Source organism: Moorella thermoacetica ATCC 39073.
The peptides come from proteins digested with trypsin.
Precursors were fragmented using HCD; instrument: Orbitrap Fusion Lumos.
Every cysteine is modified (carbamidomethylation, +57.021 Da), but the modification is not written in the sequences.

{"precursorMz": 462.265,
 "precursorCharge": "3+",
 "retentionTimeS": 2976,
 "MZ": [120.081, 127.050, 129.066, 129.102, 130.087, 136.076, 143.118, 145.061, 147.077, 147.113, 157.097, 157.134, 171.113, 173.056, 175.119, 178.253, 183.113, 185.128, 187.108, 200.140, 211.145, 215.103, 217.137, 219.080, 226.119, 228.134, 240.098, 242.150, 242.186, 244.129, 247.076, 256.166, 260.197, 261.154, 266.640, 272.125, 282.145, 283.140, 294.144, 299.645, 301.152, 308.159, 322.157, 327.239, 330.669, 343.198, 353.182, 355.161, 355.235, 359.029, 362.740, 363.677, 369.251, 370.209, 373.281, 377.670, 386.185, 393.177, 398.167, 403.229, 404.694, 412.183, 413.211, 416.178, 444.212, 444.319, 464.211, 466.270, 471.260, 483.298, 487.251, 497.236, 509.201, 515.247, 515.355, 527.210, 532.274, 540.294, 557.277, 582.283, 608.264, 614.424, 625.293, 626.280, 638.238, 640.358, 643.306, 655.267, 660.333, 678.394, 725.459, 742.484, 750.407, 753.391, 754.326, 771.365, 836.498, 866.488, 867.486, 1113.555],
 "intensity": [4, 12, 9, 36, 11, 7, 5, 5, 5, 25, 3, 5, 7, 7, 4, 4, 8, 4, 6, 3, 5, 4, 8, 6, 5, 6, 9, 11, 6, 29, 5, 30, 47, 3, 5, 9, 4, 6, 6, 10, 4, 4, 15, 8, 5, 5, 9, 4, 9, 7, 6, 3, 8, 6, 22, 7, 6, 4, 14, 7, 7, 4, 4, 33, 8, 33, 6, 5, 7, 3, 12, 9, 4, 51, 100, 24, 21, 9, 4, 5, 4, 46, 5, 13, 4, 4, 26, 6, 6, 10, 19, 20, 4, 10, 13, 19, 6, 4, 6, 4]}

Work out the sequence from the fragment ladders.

The precursor m/z of 462.265 at charge 3+ translates to a neutral mass of 1383.773 Da.

With water plus a proton (19.018) as the starting point, the y ladder from the C-terminus reads:
y1 147.113: +128.095 = K
y2 260.197: +113.084 = L/I
y3 373.281: +113.084 = L/I
y4 444.319: +71.038 = A
y5 515.355: +71.036 = A
y6 614.424: +99.069 = V
y7 742.484: +128.060 = Q
The whole peptide (MH+) lies 642.30 above the last y ion, matching a gap, left open

b-ion ladder, read starting at the N-terminus, from a single proton (1.007):
b2 173.056: +172.049 = a mass that would fit D + G
b3 301.152: +128.096 = K
b4 416.178: +115.026 = D
b5 515.247: +99.069 = V
b6 643.306: +128.059 = Q
b7 771.365: +128.059 = Q

These steps get as far as [gap 172.049]KDVQQVAALLK, leaving the gaps open. L stands for leucine or isoleucine, which have the same mass.

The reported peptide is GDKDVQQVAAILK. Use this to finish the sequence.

172.049 Da is GD, whose residues add up to 172.048.
Its calculated mass is 1383.772 Da, and the precursor gives 1383.773.

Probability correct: 99%
Assignments: y1-H2O (129.102); y1-NH3 (130.087); int. VA-CO (143.118); a2 (145.061); y1 (147.113); int. AI-CO (157.134); int. VA (171.113); b2 (173.056); int. AI (185.128); int. DV-CO (187.108); int. VQ-CO (200.140); int. DV (215.103); int. VQ (228.134); int. VAA (242.150); y2-H2O (242.186); int. DK (244.129); int. AAI (256.166); y2 (260.197); b3-H2O (283.140); b3 (301.152); b6(2+) (322.157); int. KDV (343.198); int. VAAI (355.235); int. AAIL (369.251); int. QVAA (370.209); y3 (373.281); b7-NH3(2+) (377.670); b7(2+) (386.185); b4-H2O (398.167); b4 (416.178); y4 (444.319); int. KDVQ (471.260); a5 (487.251); b5-H2O (497.236); b5 (515.247); y5 (515.355); y6 (614.424); b6-H2O (625.293); b6-NH3 (626.280); b6 (643.306); y7-NH3 (725.459); y7 (742.484); b7 (771.365)